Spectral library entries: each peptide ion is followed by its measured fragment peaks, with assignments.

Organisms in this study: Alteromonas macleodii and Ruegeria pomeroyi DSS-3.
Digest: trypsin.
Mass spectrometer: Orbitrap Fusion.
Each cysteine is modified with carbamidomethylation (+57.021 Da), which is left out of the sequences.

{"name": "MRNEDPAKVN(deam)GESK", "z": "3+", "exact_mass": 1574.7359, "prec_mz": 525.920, "mz": [169.098,200.140,216.135,234.146,271.124,288.150,297.193,302.100,323.636,372.162,381.704,389.131,396.262,401.169,402.196,417.224,420.211,456.746,465.751,503.242,517.229,518.214,521.261,529.264,531.237,535.239,574.281,616.296,628.256,629.238,634.307,646.264,697.354,762.403,786.360,814.356,816.339,831.382,833.442,942.455], "intensity": [5.0,4.0,7.7,32.3,6.6,3.6,6.7,5.4,5.5,3.3,5.7,3.2,4.4,3.2,3.3,2.7,14.4,3.4,31.1,3.3,2.9,3.6,3.5,2.8,9.0,32.8,7.6,4.9,3.0,4.6,28.6,100.0,3.6,12.5,12.8,25.8,3.9,5.5,8.0,5.0], "label": ["internal-PA","internal-AK","y(2)-H2O+","y(2)+","b(2)-NH3+","b(2)+","internal-PAK","internal-N(deam)GE","b(5)++","b(6)++","y(7)++","internal-N(deam)GES","internal-PAKV","internal-VN(deam)GE","b(3)+","y(8)++","y(4)+","y(9)-H2O++","y(9)++","a(4)+","y(5)-H2O+","y(5)-NH3+","b(9)++","","b(4)+","y(5)+","","y(6)-H2O+","b(5)-H2O+","b(5)-NH3+","y(6)+","b(5)+","","y(7)+","a(7)+","b(7)+","","","y(8)+","b(8)+"]}
Match probability: 0.99